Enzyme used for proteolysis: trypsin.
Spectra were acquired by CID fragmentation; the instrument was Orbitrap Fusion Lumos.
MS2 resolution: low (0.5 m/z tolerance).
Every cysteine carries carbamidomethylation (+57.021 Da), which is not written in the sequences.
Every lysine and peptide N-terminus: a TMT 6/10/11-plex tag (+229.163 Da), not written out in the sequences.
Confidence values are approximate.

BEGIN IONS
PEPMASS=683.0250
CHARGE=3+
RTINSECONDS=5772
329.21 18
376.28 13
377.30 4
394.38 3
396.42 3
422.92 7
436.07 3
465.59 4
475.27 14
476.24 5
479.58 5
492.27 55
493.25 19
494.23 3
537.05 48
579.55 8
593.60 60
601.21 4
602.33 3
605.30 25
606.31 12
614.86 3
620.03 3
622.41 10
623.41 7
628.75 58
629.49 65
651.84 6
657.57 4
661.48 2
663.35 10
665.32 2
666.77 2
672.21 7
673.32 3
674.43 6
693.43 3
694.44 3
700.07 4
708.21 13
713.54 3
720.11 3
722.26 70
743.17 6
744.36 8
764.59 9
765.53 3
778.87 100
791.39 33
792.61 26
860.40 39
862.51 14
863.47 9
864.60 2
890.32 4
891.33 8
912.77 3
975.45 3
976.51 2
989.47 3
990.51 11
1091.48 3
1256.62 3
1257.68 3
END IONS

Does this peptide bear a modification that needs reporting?
No, nothing to report.

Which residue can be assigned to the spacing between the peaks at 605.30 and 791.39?
The separation is 186.09, consistent with tryptophan (W) at residue mass 186.08.

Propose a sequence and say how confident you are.
THGFDGLDLAWLYPGR, 99%

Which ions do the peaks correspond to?
329.21 [y3]; 492.27 [y4]; 605.30 [y5]; 791.39 [y6]; 862.51 [y7]; 394.38 [b5^2+]; 537.05 [b8^2+]; 593.60 [b9^2+]; 1256.62 [b10]; 628.75 [b10^2+]; 722.26 [b11^2+]; 778.87 [b12^2+]; 860.40 [b13^2+]; 475.27 [y4-NH3]; 476.24 [y4-NH3 13C]; 493.25 [y4 13C]; 606.31 [y5 13C]; 863.47 [y7 13C]

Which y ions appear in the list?
y3, y4, y5, y6 and y7.